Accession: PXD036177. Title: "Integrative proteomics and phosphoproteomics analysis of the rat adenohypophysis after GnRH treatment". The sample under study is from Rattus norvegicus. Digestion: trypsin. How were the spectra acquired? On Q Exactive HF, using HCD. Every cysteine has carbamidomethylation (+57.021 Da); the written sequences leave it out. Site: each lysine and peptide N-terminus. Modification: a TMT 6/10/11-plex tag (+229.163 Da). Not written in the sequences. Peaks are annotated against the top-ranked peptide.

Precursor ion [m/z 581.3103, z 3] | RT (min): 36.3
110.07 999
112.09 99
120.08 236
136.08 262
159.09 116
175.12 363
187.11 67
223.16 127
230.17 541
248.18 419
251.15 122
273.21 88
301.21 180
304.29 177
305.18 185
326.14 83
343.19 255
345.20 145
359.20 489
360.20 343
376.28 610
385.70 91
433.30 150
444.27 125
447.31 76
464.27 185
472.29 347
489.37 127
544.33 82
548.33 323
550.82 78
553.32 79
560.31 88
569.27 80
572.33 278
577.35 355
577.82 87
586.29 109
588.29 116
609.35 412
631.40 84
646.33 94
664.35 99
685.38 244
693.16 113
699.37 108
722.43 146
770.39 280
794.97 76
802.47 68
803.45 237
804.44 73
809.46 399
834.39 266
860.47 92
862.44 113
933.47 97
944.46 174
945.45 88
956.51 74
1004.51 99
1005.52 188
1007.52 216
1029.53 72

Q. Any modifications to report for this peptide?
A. Yes. Present: oxidation on M4.

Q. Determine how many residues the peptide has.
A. 13 residues long.

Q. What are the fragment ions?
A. 175.12 y1 | 359.20 y3 | 472.29 y4 | 609.35 y5 | 305.18 y5++ | 722.43 y6 | 809.46 y7 | 699.37 y12++ | 345.20 b1 | 572.33 b3 | 834.39 b5 | 933.47 b6 | 770.39 b5-CH4SO | 544.33 a3 | 110.07 imm(H) | 112.09 imm(R-NH3) | 230.17 intact tag

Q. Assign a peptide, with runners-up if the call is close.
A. DLNM(+15.99)DVSLHLPSR
ID confidence: 99%

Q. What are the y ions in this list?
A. y1, y3, y4, y5, y6, y7 and y12.

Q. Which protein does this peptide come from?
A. Complement C3 (C3, P01026), residues 1291 to 1303.